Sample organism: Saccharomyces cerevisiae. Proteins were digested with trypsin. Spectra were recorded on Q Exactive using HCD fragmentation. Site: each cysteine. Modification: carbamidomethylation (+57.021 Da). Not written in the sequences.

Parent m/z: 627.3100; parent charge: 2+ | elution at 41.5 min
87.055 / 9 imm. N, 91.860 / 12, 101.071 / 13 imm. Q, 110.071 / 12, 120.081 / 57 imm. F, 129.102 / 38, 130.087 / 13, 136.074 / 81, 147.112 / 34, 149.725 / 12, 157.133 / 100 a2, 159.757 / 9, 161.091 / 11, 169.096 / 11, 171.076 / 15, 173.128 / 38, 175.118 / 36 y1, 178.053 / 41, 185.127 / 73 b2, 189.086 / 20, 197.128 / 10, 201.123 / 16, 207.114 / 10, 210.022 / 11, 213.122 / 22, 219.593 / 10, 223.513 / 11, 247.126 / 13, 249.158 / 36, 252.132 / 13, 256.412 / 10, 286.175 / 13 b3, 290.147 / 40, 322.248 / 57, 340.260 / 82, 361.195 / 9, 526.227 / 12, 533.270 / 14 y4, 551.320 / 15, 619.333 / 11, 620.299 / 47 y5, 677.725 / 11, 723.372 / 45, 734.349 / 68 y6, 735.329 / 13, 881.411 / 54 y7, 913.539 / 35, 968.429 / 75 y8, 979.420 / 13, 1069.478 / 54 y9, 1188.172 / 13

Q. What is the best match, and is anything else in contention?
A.
- ALTSFNSTQER (99%)

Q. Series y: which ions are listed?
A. y1, y4, y5, y6, y7, y8 and y9.

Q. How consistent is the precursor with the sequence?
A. Theory gives m/z 627.3097; the error is then +0.5 ppm.